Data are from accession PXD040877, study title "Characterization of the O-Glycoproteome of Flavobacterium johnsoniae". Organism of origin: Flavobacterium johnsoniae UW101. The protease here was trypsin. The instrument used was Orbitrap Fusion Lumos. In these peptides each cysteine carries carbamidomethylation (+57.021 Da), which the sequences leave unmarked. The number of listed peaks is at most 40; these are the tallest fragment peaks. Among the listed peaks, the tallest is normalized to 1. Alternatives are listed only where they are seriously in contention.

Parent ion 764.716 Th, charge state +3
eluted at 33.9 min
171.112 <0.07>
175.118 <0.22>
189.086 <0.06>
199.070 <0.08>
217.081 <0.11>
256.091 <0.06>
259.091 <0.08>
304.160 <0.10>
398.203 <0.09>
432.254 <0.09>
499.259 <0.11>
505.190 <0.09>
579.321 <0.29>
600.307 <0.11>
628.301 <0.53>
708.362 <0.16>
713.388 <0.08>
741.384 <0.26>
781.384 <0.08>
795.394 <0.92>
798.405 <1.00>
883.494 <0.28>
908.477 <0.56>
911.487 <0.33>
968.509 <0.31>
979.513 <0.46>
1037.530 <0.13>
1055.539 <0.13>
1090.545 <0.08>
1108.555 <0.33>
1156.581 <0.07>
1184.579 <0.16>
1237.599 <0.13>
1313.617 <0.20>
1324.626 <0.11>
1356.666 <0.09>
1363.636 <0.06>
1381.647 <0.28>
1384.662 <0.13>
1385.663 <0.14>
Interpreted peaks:
  171.112 LG internal
  175.118 y1
  189.086 SE-CO internal
  199.070 SE-H2O internal
  217.081 SE internal
  259.091 EE internal
  304.160 y2
  398.203 y6++
  432.254 y3
  499.259 b4
  579.321 y4
  600.307 a5
  628.301 b5
  708.362 y5
  713.388 a6
  741.384 b6
  781.384 b7-NH3
  795.394 y6
  798.405 b7
  883.494 a8
  908.477 y7
  911.487 b8
  968.509 b9
  979.513 y8
  1037.530 b10-H2O
  1055.539 b10
  1090.545 y9-H2O
  1108.555 y9
  1156.581 a11
  1184.579 b11
  1237.599 y10
  1313.617 b12
  1324.626 y11
  1356.666 a13
  1363.636 y12-H2O
  1381.647 y12
  1384.662 b13
  1385.663 b13 isotope
Top candidate: RDLNELGLGSEEALSEFKER
Match confidence: 99%
Modifications: none
Calculated mass: 2291.1394 Da
Bond coverage: 16 of 19
Source protein: Pyridoxal-dependent decarboxylase (Fjoh_1514, A5FJS8)
Protein positions: 45-64
Species: Flavobacterium johnsoniae
Order not fixed by the main ion series: R1-N4